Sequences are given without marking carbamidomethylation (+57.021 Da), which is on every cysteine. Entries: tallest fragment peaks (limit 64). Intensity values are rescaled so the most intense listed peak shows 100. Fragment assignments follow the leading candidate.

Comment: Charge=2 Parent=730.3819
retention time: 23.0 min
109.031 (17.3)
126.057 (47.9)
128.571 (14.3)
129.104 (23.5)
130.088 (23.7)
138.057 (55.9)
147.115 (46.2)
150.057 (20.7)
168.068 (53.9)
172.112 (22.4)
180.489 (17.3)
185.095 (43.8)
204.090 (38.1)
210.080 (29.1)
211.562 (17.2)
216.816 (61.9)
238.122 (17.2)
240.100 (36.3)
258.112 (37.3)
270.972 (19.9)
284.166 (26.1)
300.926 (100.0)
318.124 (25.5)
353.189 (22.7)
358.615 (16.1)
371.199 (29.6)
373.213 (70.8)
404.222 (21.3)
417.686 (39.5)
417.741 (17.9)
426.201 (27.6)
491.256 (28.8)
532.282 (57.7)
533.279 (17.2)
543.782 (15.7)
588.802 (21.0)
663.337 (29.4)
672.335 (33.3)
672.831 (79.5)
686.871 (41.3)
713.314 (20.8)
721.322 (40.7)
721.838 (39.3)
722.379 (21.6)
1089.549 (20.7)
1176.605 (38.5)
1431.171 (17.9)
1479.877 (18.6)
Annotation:
y1	147.115
y4	404.222
y5	491.256
y11	1176.605
y11²⁺	588.802
y13²⁺	686.871
b2	185.095
b3	284.166
b4	371.199
y1-H2O	129.104
y1-NH3	130.088
b4-H2O	353.189
internal-GAE-H2O	240.100
internal-GAE	258.112
Call: SPVSQNKVESGAEK
Assignment confidence: 90%
Theoretical neutral mass: 1458.7314 Da
Bond coverage: 7 of 13
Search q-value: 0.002
From protein: ATP-dependent DNA helicase (pcrA, A0AAW9K382)
Precursor neutral mass: 1458.749 Da

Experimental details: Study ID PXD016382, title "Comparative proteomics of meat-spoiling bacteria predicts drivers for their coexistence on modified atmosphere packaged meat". Sample details: material: bacterial cells; medium: meat simulation medium; time: exponential growth phase. For digestion, trypsin was used. Mass spectrometer Q Exactive HF-X, fragmentation HCD.